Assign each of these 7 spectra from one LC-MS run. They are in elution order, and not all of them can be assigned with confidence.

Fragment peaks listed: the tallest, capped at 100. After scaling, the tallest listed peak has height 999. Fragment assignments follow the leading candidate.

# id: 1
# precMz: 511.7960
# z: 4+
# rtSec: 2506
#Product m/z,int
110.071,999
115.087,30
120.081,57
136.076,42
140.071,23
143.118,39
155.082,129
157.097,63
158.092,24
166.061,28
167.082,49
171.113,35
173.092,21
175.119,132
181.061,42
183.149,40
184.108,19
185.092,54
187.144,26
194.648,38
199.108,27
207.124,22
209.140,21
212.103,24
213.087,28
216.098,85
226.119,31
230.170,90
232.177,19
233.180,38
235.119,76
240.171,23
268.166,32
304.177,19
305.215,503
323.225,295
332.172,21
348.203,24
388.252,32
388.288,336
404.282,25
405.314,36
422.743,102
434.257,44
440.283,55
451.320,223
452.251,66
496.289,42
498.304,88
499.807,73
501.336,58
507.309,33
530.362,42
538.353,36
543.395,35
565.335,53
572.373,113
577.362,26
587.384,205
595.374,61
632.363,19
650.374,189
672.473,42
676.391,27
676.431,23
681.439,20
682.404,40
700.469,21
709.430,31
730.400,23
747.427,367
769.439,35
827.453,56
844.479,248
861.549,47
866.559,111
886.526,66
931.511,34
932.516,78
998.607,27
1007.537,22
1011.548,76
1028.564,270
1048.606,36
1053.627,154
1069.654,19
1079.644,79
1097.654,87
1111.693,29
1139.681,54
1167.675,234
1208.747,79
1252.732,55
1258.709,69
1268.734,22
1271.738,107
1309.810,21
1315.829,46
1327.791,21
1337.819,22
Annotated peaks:
m/z 110.071: immonium H
m/z 305.215: intact tag
m/z 747.427: y6
m/z 1028.564: y9
m/z 844.479: y7
m/z 587.384: b3
m/z 650.374: y5
m/z 175.119: y1
m/z 422.743: y7(2+)
m/z 827.453: y7-NH3
m/z 530.362: b2
m/z 496.289: y4-NH3
m/z 672.473: a4
m/z 405.314: a1
m/z 931.511: y8
m/z 268.166: PGL internal
m/z 158.092: y1-NH3
m/z 730.400: y6-NH3
m/z 700.469: b4
m/z 332.172: PPH internal
Rank 1: K[+304.2071]PGLSQTPSPPHPQLR (0.60) or [+304.2071]-KPGLSQTPSPPHPQLR (0.40)
The fragments leave the site open.

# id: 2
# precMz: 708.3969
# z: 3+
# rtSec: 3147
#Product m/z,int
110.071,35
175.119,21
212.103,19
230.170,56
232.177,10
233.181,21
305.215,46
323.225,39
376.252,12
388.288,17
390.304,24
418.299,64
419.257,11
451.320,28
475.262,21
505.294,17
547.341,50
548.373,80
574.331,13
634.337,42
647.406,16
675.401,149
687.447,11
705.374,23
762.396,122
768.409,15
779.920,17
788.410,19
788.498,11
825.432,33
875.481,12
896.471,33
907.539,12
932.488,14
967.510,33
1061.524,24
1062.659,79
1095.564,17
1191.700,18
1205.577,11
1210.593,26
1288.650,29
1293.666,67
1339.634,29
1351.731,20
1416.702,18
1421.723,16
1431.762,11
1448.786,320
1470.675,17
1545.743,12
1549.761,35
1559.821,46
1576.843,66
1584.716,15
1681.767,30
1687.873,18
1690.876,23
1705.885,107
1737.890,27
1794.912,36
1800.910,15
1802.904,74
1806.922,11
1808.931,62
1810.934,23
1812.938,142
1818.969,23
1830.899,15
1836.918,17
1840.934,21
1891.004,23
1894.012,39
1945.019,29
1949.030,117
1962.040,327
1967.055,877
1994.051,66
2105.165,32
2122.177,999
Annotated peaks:
m/z 1448.786: y10
m/z 675.401: b3
m/z 1705.885: y12
m/z 548.373: y2
m/z 1062.659: y7
m/z 1576.843: y11
m/z 418.299: b1
m/z 547.341: b2
m/z 305.215: intact tag
m/z 1559.821: y11-NH3
m/z 451.320: y1
m/z 1061.524: b6
m/z 390.304: a1
m/z 1351.731: y9
m/z 788.410: b11(2+)
m/z 1191.700: y8
m/z 1687.873: y12-H2O
m/z 779.920: y11-H2O(2+)
m/z 647.406: a3
m/z 932.488: b5
m/z 687.447: y3-NH3
m/z 788.498: y4-NH3
m/z 1431.762: y10-NH3
m/z 1205.577: b8
Rank 1: [+304.2071]-LEQPC[+57.0215]EGSLTRPK[+304.2071] (0.99)

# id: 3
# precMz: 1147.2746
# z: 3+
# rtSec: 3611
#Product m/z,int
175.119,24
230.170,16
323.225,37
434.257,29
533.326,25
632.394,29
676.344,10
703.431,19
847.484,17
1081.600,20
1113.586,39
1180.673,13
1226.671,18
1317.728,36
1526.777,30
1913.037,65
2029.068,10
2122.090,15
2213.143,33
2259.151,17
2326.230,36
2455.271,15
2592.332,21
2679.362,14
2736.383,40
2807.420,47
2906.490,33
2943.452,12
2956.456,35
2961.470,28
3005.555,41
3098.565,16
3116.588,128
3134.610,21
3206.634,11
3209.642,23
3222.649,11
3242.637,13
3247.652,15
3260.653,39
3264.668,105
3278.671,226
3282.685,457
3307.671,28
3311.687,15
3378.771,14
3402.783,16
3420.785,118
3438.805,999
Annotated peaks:
m/z 3438.805: parent
m/z 2807.420: y21
m/z 3005.555: y23
m/z 2736.383: y20
m/z 2906.490: y22
m/z 632.394: b3
m/z 434.257: b1
m/z 533.326: b2
m/z 175.119: y1
m/z 703.431: b4
m/z 3247.652: b23-NH3
Rank 1: [+304.2071]-EVVAASHELGQDYEHVTMLRDK[+304.2071]FR via the M+1 peak (0.60)

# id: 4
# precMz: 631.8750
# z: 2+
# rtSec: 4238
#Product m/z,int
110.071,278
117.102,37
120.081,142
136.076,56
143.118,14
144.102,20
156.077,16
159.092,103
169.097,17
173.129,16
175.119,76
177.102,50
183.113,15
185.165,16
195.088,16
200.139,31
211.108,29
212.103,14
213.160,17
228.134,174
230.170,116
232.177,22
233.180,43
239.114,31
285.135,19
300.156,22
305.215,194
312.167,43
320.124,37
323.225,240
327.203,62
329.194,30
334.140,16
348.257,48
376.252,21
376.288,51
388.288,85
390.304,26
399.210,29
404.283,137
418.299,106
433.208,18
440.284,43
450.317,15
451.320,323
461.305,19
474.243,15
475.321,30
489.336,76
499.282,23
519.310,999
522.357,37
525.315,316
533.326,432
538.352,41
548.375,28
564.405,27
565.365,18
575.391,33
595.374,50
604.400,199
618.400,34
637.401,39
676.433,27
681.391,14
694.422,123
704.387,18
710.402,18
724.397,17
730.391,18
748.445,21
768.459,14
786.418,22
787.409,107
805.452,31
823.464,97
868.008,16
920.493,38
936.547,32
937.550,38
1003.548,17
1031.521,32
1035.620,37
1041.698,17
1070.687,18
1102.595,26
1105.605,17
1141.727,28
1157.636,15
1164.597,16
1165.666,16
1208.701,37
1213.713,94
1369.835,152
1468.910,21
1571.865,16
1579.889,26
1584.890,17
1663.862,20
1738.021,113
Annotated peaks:
m/z 451.320: y1
m/z 305.215: intact tag
m/z 228.134: b2
m/z 694.422: y3
m/z 159.092: immonium W
m/z 823.464: y4
m/z 327.203: b3
m/z 440.284: b4
m/z 637.401: y2
m/z 937.550: y5+i
m/z 1035.620: y6
m/z 936.547: y5
m/z 805.452: y4-H2O
m/z 200.139: a2
m/z 211.108: b2-NH3
Rank 1: VQVLEGWK[+304.2071] (0.99)

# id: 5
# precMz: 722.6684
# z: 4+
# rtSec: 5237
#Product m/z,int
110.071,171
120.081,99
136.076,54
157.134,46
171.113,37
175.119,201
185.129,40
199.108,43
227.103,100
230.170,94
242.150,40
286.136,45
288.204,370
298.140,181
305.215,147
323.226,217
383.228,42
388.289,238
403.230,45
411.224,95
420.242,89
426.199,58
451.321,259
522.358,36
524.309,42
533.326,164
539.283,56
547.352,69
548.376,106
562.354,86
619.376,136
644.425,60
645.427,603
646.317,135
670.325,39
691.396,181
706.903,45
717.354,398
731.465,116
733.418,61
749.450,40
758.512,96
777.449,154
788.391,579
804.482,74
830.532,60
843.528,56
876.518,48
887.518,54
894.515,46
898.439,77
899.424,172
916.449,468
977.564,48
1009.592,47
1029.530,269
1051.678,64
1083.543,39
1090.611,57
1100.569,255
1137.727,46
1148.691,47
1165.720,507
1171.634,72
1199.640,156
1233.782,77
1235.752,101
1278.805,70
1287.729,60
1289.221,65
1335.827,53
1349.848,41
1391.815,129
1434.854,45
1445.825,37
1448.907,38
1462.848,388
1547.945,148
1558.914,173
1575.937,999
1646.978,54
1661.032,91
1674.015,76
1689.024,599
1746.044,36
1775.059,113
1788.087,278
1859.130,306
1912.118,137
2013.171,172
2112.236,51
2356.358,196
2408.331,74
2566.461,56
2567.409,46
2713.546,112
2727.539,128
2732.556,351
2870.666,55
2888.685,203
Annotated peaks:
m/z 1575.937: b9
m/z 1689.024: b10
m/z 788.391: y7
m/z 1165.720: b5
m/z 916.449: y8
m/z 717.354: y6
m/z 1462.848: b8
m/z 288.204: y2
m/z 1859.130: b12
m/z 1788.087: b11
m/z 1029.530: y9
m/z 1100.569: y10
m/z 175.119: y1
m/z 298.140: PEA internal
m/z 1558.914: b9-NH3
m/z 899.424: y8-NH3
m/z 1199.640: y11
m/z 1547.945: a9
m/z 305.215: intact tag
m/z 619.376: K[+304.2071]GE internal
m/z 646.317: y5
m/z 1391.815: b7
m/z 2713.546: b20
m/z 227.103: PE internal
m/z 411.224: PEAL internal
m/z 1661.032: a10
m/z 562.354: EK[+304.2071] internal
m/z 898.439: y8-H2O
m/z 547.352: b2
m/z 1051.678: K[+304.2071]GEK[+304.2071] internal
m/z 733.418: b4
m/z 1148.691: b5-NH3
m/z 157.134: AL-CO internal
m/z 1137.727: a5
m/z 403.230: y3
m/z 1434.854: a8
m/z 199.108: PE-CO internal
m/z 524.309: PEALI internal
m/z 242.150: LQ internal
m/z 185.129: AL internal
m/z 1083.543: y10-NH3
m/z 171.113: VA internal
m/z 1445.825: b8-NH3
Rank 1: NK[+304.2071]GEK[+304.2071]PEALIVALQAANEDLR (0.99)

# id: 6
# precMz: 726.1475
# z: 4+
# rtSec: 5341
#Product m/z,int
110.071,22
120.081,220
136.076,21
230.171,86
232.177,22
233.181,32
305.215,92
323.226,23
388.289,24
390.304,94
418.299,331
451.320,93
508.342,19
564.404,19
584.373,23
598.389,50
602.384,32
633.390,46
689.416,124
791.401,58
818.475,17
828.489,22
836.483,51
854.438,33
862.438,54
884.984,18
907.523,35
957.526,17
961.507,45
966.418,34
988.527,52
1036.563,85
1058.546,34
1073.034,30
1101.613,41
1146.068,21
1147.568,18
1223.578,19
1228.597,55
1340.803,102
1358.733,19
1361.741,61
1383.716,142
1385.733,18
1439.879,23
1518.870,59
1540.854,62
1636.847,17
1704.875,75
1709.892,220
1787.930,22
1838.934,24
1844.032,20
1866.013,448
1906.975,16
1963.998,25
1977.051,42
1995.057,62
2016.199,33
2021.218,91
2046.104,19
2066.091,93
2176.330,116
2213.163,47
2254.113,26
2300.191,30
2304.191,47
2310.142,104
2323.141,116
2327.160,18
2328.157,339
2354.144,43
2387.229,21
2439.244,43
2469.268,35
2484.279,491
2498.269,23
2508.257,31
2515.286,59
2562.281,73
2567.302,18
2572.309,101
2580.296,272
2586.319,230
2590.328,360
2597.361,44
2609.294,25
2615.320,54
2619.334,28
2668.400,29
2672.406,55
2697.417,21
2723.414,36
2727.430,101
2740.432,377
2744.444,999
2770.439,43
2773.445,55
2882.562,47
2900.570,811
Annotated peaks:
m/z 2484.279: y16
m/z 1866.013: y10
m/z 418.299: b1
m/z 120.081: immonium F
m/z 1383.716: b10
m/z 689.416: b4
m/z 390.304: a1
m/z 2066.091: y12
m/z 451.320: y1
m/z 305.215: intact tag
m/z 1036.563: b7
m/z 1995.057: y11
m/z 1518.870: y7
m/z 836.483: b5
m/z 598.389: y2
m/z 2213.163: y13
m/z 2304.191: b15
m/z 1977.051: y11-H2O
m/z 907.523: b6
m/z 602.384: b3
m/z 2300.191: y14
m/z 584.373: b3-H2O
m/z 2387.229: y15
m/z 884.984: y9(2+)
m/z 818.475: b5-H2O
m/z 957.526: y5
Rank 1: [+304.2071]-LPSSFAEPLDK[+304.2071]EETEFK[+304.2071] with a sodium ion in place of a proton (+21.982 Da); the site is not settled (0.90)

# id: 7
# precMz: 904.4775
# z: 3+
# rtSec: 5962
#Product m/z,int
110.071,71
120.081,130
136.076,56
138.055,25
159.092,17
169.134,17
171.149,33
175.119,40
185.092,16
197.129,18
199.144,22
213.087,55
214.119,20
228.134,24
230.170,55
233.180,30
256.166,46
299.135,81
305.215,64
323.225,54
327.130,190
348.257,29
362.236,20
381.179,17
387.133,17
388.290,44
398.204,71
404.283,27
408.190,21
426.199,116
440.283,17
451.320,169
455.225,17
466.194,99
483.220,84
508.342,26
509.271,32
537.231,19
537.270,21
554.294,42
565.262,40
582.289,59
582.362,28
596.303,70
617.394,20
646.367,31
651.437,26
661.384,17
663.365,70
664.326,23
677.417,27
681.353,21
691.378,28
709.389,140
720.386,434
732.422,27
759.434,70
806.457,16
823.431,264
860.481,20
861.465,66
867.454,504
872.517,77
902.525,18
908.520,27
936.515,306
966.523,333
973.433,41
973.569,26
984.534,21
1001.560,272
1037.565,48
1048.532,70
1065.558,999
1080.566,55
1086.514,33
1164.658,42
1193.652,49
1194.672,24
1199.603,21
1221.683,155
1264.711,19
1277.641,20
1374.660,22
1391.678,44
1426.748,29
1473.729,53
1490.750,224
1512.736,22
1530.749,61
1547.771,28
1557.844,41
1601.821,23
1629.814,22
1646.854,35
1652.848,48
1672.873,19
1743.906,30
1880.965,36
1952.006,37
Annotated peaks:
m/z 1065.558: b7
m/z 867.454: y5
m/z 720.386: y4
m/z 966.523: y6
m/z 936.515: b6
m/z 1001.560: b7-CH4SO
m/z 823.431: b5
m/z 1490.750: b11
m/z 327.130: PDN internal
m/z 451.320: y1
m/z 1221.683: y9
m/z 709.389: b4
m/z 120.081: immonium F
m/z 426.199: PDNV internal
m/z 483.220: PDNVG internal
m/z 872.517: b6-CH4SO
m/z 596.303: b3
m/z 759.434: b5-CH4SO
m/z 1048.532: b7-NH3
m/z 663.365: y3
m/z 305.215: intact tag
m/z 1530.749: b12-NH3
m/z 582.289: PDNVGV internal
m/z 213.087: PD internal
m/z 1473.729: b11-NH3
m/z 1037.565: a7
m/z 256.166: VGV internal
m/z 1391.678: b10
m/z 1164.658: y8
m/z 1646.854: b13
m/z 171.149: VV-CO internal
m/z 509.271: b2
m/z 1426.748: b11-CH4SO
m/z 1547.771: b12
m/z 691.378: b4-H2O
m/z 908.520: a6
m/z 228.134: LN internal
m/z 1629.814: b13-NH3
m/z 1374.660: b10-NH3
m/z 199.144: VV internal
m/z 362.236: b1
m/z 214.119: NV internal
m/z 1277.641: b9
m/z 185.092: PD-CO internal
Rank 1: [+304.2071]-GM[+15.9949]SLNLEPDNVGVVVFGN[-17.0265]DK[+304.2071] (0.75)

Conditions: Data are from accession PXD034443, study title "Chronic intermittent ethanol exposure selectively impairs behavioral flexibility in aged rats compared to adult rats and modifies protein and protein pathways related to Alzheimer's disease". The biological source of the sample is Rattus norvegicus. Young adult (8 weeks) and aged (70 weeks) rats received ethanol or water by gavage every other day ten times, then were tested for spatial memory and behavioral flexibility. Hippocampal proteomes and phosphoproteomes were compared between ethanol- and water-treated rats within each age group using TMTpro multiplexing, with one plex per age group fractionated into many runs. Sample details: material: hippocampus; time: young adult (8 weeks old at start); tmt mix: ethanol gavage and water gavage rats; fraction: 2. The enzyme used for digestion was trypsin. These spectra were measured on Q Exactive HF.